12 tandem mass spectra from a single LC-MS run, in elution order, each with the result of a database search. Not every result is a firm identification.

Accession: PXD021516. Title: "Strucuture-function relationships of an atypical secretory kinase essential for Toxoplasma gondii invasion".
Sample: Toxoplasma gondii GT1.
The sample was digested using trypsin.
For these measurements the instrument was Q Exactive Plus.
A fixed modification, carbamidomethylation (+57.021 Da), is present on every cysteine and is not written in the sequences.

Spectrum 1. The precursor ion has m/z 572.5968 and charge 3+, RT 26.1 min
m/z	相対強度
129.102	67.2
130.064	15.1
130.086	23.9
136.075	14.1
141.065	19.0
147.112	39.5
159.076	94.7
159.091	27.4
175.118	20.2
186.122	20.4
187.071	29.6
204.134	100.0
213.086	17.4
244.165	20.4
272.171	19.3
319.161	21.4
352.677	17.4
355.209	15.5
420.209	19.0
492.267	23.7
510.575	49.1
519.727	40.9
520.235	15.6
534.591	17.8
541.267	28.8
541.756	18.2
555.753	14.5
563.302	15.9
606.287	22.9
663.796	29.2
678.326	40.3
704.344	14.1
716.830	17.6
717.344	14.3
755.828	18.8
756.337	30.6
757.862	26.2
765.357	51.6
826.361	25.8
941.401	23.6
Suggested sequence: DAPTRHPDGYWTDGK
Confidence: very strong, 99%
Calculated mass: 1714.7699 Da; Explained intensity: 74%; Bonds covered: 11 of 14; Protein's organism: Toxoplasma gondii; Residues the ladder does not order: D1-A2, T4-R5, G9-Y10
Annotation:
204.134: y2+
159.076: a2+
129.102: y1-H2O+
765.357: y13++
510.575: y13+++
519.727: y9++
678.326: b6+
147.112: y1+
187.071: b2+
541.267: b5+
159.091: imm. W
826.361: y7+
130.086: y1-NH3+
492.267: int PTRH
941.401: y8+
606.287: y5+
319.161: y3+
186.122: y2-H2O+
420.209: y4+
716.830: y12++
213.086: int PD
355.209: int PTR
555.753: b10++
136.075: imm. Y
704.344: int PTRHPD

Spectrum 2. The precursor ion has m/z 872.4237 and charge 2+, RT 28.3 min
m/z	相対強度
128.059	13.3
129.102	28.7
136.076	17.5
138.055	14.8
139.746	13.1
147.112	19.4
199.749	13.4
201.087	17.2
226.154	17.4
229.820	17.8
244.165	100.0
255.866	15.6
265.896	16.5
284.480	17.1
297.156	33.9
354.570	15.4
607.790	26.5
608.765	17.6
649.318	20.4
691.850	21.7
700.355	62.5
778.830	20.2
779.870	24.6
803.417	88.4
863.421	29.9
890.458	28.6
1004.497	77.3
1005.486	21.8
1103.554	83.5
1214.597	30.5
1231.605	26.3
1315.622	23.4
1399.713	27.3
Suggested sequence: AEGSPAQVNSPETSELK
Confidence: very strong, 99%
Calculated mass: 1742.8323 Da; Explained intensity: 60%; Bonds covered: 8 of 16; Protein's organism: Toxoplasma gondii; Residues the ladder does not order: A1-E2, G3-S4, P5-A6, P11-L16
Annotation:
803.417: y7+
1103.554: y10+
1004.497: y9+
700.355: y13++
297.156: int PAQ
1214.597: y11-NH3+
863.421: p-H2O++
129.102: y1-H2O+
890.458: y8+
1399.713: y13+
607.790: y11-NH3++
1231.605: y11+
691.850: y13-NH3++
147.112: y1+
201.087: b2+

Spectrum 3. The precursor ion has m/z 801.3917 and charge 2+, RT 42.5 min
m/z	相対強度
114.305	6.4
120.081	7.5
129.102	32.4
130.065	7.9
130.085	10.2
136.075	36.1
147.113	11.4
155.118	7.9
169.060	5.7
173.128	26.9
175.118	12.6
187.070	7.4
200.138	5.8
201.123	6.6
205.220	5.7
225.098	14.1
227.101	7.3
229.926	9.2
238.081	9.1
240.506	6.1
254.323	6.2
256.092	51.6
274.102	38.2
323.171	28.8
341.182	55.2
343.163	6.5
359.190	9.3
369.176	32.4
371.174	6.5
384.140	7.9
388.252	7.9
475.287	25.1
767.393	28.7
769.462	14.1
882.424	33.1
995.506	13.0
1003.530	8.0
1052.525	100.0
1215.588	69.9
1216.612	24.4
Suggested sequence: EGSIYGLDEYSQIK
Confidence: very strong, 99%
Calculated mass: 1600.7621 Da; Explained intensity: 67%; Bonds covered: 10 of 13; Protein's organism: Toxoplasma gondii; Residues the ladder does not order: E1-G2, E9-Y10, Q12-I13
Annotation:
1052.525: y9+
1215.588: y10+
256.092: b3-H2O+
274.102: b3+
136.075: imm. Y
882.424: y7+
129.102: y1-H2O+
369.176: b4-H2O+
767.393: y6+
173.128: int SI-CO
475.287: y4+
995.506: y8+
147.113: y1+
130.085: y1-NH3+
388.252: y3+
187.070: b2+
201.123: int SI
169.060: b2-H2O+

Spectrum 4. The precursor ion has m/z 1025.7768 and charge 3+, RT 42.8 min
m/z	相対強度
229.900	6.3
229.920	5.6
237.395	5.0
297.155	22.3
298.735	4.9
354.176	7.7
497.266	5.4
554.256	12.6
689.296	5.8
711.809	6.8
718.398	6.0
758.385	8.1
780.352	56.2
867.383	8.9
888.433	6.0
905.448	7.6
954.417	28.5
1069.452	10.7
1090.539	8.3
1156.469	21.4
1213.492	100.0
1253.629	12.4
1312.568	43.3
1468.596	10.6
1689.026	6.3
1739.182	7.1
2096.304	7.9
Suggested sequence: VPVNSGGFFGQCCGPAQVGSDSSPETYDR
Confidence: strong, 90%
Calculated mass: 3074.3134 Da; Explained intensity: 82%; Bonds covered: 12 of 28; Protein's organism: Toxoplasma gondii; Residues the ladder does not order: V1-S5, G6-F8, G10-Q11, C12-Q17, P24-E25, T26-R29
Annotation:
1213.492: y11+
780.352: y6+
1312.568: y12+
954.417: y8+
297.155: int PAQ
1156.469: y10+
554.256: y4+
1069.452: y9+
867.383: y7+
1090.539: b11+
758.385: b8+
354.176: int GPAQ
905.448: b9+
711.809: y13-H2O++
888.433: b9-NH3+
497.266: b5+

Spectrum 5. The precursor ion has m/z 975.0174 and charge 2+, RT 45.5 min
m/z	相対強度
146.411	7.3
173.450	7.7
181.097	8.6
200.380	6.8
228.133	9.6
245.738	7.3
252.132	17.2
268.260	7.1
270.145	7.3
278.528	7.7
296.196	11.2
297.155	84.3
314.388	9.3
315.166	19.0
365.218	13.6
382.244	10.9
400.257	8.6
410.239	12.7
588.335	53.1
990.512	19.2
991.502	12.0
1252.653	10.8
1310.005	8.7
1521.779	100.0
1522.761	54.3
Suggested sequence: GGISIPTAYVSSVEPVSASK
Confidence: strong, 90%
Calculated mass: 1948.0153 Da; Explained intensity: 63%; Bonds covered: 5 of 19; Protein's organism: Toxoplasma gondii; Residues the ladder does not order: G1-I3, P6-V10, S11-E14, P15-K20
Annotation:
1521.779: y15+
297.155: b4-H2O+
588.335: y6+
990.512: y10+
315.166: b4+
252.132: int PTA-H2O
410.239: b5-H2O+
228.133: b3+
270.145: int PTA

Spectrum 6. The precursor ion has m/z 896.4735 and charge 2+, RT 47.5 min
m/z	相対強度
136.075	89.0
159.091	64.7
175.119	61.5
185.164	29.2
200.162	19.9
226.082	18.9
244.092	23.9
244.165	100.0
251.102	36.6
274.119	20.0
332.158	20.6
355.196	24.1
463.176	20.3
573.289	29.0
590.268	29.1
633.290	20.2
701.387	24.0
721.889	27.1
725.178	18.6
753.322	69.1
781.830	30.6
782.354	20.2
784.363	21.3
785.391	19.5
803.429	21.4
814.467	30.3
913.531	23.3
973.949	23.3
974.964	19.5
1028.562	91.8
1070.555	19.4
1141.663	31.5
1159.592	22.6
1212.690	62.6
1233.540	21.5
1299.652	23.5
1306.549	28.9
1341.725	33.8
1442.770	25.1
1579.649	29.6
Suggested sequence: VSYTEAIDVLKAEEPK
Confidence: very strong, 99%
Calculated mass: 1790.9302 Da; Explained intensity: 51%; Bonds covered: 11 of 15; Protein's organism: Toxoplasma gondii; Residues the ladder does not order: V1-S2, A12-E14, P15-K16
Annotation:
244.165: y2+
1028.562: y9+
136.075: imm. Y
1212.690: y11+
251.102: int SY
1341.725: y12+
1141.663: y10+
814.467: y7+
573.289: y5+
721.889: y13++
1442.770: y13+
355.196: y3-H2O+
701.387: y6+
913.531: y8+
803.429: y14++
332.158: b3-H2O+
633.290: b6-H2O+

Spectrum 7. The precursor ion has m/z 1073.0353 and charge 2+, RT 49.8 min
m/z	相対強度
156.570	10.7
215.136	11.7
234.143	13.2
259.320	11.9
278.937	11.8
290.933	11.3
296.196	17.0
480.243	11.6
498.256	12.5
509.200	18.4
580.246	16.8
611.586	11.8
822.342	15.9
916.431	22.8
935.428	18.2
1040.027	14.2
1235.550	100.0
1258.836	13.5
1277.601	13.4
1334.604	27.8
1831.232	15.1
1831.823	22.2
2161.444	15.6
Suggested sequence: LTVPEGTLVWNLNQACDSK
Confidence: very strong, 99%
Calculated mass: 2144.0572 Da; Explained intensity: 63%; Bonds covered: 9 of 18; Protein's organism: Toxoplasma gondii; Residues the ladder does not order: L1-T2, P4-L8, W10-N11, N13-Q14, C16-D17, S18-K19
Annotation:
1235.550: y10+
1334.604: y11+
916.431: y16++
509.200: y4+
935.428: y8+
296.196: b3-H2O+
580.246: y5+
822.342: y7+
234.143: y2+
498.256: int PEGTL
215.136: b2+

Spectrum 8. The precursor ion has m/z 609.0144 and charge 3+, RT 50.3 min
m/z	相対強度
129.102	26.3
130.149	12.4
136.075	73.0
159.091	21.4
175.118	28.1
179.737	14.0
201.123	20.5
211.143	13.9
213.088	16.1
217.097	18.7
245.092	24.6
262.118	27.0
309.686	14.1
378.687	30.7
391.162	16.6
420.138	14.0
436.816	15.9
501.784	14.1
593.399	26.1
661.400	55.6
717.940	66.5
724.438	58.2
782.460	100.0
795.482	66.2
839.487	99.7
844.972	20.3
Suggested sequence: FGGEFVLPGHILVRQR
Confidence: strong, 90%
Calculated mass: 1824.0159 Da; Explained intensity: 38%; Bonds covered: 4 of 15; Protein's organism: Toxoplasma gondii; Residues the ladder does not order: F5-Q15
Annotation:
782.460: y13++
839.487: y15++
717.940: y12++
175.118: y1+
262.118: b3+
391.162: b4+

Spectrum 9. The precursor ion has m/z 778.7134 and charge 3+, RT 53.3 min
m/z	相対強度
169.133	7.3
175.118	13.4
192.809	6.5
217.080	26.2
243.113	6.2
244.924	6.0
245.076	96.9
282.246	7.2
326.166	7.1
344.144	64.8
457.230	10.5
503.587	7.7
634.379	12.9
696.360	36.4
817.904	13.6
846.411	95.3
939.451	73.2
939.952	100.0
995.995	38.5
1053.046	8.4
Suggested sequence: DEVLWGQDANVFNPDRFVGR
Confidence: strong, 90%
Calculated mass: 2333.1189 Da; Explained intensity: 91%; Bonds covered: 8 of 19; Protein's organism: Toxoplasma gondii; Residues the ladder does not order: D1-E2, Q7-D8, A9-D15, R16-G19
Annotation:
939.952: y16++ 13C
245.076: b2+
846.411: y15++
939.451: y16++
344.144: b3+
995.995: y17++
696.360: y12++
217.080: a2+
817.904: y14++
175.118: y1+
634.379: y5+
457.230: b4+

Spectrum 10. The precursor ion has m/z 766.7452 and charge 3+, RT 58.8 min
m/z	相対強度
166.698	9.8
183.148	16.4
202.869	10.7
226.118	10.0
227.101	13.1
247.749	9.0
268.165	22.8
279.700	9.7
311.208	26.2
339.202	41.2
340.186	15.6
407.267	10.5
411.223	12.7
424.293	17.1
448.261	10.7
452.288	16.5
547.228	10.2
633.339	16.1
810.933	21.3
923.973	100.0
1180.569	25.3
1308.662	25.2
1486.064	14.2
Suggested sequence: GPIALPELAQKFDDAVGQGMLK
Confidence: strong, 90%
Calculated mass: 2297.2090 Da; Explained intensity: 78%; Bonds covered: 8 of 21; Protein's organism: Toxoplasma gondii; Residues the ladder does not order: G1-I3, P6-E7, L8-Q10, F12-V16, G17-Q18, G19-K22
Annotation:
923.973: y17++
339.202: b4+
311.208: a4+
1180.569: y11+
1308.662: y12+
268.165: b3+
810.933: y15++
424.293: a5+
452.288: b5+
633.339: y6+
340.186: int LPE
227.101: int PE
411.223: int ALPE
448.261: y4+

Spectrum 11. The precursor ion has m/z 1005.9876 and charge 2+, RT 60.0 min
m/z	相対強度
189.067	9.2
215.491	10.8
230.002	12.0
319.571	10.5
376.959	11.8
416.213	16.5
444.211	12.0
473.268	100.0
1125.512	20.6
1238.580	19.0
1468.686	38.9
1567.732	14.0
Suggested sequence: DASGLVTELLCTYDPQTK
Confidence: weak, 60%
Also possible: another sequence or form, weak, 40%
Annotation:
473.268: y4+
1468.686: y12+
1125.512: y9+
416.213: a5+
444.211: b5+

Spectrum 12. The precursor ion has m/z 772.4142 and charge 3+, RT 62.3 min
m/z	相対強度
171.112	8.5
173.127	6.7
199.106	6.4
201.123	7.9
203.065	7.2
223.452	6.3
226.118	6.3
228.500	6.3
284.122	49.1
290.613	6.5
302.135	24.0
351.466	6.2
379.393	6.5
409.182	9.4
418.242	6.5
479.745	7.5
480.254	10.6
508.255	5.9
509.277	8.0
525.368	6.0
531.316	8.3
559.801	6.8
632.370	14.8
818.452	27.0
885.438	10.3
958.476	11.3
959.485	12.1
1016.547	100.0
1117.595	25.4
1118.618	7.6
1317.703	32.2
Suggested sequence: DSVLDGLNAISITPTWTLSGVR
Confidence: strong, 90%
Calculated mass: 2314.2169 Da; Explained intensity: 73%; Bonds covered: 10 of 21; Protein's organism: Toxoplasma gondii; Residues the ladder does not order: D1-S2, L4-A9, S11-I12, P14-T15, S19-R22
Annotation:
1016.547: y9+
284.122: b3-H2O+
1317.703: y12+
818.452: y7+
1117.595: y10+
302.135: b3+
632.370: y6+
885.438: b9+
171.112: int GL
531.316: y5+
201.123: int IS
203.065: b2+
173.127: int IS-CO
418.242: y4+
199.106: int TP